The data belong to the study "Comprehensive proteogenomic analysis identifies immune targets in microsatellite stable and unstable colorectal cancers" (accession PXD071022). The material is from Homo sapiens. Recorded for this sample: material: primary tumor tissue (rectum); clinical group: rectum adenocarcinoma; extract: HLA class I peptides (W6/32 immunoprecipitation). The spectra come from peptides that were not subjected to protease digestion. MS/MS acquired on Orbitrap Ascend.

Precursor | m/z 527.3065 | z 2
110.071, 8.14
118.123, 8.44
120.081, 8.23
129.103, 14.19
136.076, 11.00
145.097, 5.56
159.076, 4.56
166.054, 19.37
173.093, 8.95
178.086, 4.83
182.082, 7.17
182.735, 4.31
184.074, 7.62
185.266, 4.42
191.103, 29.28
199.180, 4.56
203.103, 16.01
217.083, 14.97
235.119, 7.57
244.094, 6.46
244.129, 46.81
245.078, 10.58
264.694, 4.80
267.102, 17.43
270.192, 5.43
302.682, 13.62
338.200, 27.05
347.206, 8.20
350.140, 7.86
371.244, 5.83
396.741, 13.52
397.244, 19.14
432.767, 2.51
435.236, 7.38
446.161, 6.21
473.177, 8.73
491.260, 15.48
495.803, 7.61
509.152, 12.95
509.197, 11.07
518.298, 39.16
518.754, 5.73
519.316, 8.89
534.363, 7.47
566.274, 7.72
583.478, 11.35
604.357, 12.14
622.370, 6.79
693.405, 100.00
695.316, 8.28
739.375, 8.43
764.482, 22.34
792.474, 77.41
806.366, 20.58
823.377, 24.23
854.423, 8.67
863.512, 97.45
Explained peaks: 159.076 internal-AS, 173.093 y2-H2O, 191.103 y2, 244.129 y3-H2O, 270.192 b2, 302.682 b6-H2O^2+, 338.200 b7-H2O^2+, 347.206 b7^2+, 396.741 b8^2+, 518.298 precursor-H2O^2+, 604.357 b6-H2O, 622.370 b6, 693.405 b7, 764.482 a8, 792.474 b8, 863.512 b9
Call: RLPPASAVATA
Conf.: 99%
Matched intensity: 56%
Cleavages seen: 5 of 10
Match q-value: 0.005
Protein: Insulin receptor substrate 2 (IRS2, Q9Y4H2)
Protein's organism: Homo sapiens
Neutral mass: 1052.598 Da
Residues the ladder does not order: R1-L2, P3-S6, T10-A11